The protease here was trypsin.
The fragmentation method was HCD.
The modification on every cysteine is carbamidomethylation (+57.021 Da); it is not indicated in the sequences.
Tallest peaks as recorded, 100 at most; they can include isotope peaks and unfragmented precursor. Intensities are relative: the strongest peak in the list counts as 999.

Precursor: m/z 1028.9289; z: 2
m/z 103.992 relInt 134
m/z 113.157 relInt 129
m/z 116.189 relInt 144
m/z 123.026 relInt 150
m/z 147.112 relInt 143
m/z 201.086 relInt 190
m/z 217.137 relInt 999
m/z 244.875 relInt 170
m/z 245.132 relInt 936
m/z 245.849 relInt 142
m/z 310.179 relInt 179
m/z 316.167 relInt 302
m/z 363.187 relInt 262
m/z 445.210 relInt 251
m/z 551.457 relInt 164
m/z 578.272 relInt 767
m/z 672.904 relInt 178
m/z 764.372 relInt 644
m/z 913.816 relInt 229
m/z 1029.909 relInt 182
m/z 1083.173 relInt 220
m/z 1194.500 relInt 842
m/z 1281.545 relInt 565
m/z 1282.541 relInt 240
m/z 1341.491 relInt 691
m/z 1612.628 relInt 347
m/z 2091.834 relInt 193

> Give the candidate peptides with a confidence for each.
1) MLAESDESGDEESVSQTDK (secure, 99%)

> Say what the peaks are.
147.112 y1, 363.187 y3, 578.272 y5, 764.372 y7, 1194.500 y11, 1281.545 y12, 1612.628 y15, 245.132 b2, 316.167 b3, 445.210 b4, 217.137 a2, 201.086 internal AE, 1282.541 y12 M+1

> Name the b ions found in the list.
b2, b3 and b4.

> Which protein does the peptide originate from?
Oxysterol-binding protein 1 (OSBP, P22059), residues 186 to 204.